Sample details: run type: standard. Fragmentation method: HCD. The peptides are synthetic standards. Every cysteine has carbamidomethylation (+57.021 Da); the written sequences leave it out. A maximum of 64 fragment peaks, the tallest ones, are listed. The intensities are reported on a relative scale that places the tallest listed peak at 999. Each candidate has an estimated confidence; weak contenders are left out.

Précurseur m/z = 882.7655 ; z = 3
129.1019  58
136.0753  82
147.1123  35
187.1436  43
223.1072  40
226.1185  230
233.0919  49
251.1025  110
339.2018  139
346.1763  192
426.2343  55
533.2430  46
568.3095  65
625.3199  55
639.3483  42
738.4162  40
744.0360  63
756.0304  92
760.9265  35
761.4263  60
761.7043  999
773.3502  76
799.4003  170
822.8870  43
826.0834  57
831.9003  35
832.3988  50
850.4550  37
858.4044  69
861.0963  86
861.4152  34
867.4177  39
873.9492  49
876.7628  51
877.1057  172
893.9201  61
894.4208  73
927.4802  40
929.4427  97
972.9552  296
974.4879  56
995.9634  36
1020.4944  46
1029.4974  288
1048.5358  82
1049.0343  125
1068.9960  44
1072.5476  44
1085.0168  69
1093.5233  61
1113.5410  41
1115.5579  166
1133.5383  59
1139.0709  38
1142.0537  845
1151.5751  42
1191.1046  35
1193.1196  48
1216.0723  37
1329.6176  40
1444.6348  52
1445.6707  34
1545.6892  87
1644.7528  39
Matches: {"YSIPQLSAAAVTDSEGESSKSYLDK": "99%"}
Calculated monoisotopic mass: 2645.2708 Da; Explained intensity: 73%; Bond coverage: 16 of 24; Observed mass: 2645.275 Da
Ion assignments:
761.7043 → y22 3+
1142.0537 → y22 2+
972.9552 → y19 2+
1029.4974 → y20 2+
226.1185 → PQ internal
346.1763 → b3-H2O
799.4003 → y23 3+
339.2018 → IPQ internal
251.1025 → b2
929.4427 → y18 2+
1545.6892 → y14
136.0753 → imm(Y)
773.3502 → y14 2+
894.4208 → y17 2+ M+1
1085.0168 → y21-NH3 2+
858.4044 → y16 2+
568.3095 → PQLSAA internal
893.9201 → y17 2+
1093.5233 → y21 2+
1133.5383 → y22-NH3 2+
129.1019 → y1-H2O
426.2343 → SIPQ internal
625.3199 → y5
1444.6348 → y13
876.7628 → precursor-H2O 3+
233.0919 → b2-H2O
1020.4944 → y20-H2O 2+
822.8870 → y15 2+
1113.5410 → y10
927.4802 → y8
1329.6176 → y12
223.1072 → a2
1644.7528 → y15
147.1123 → y1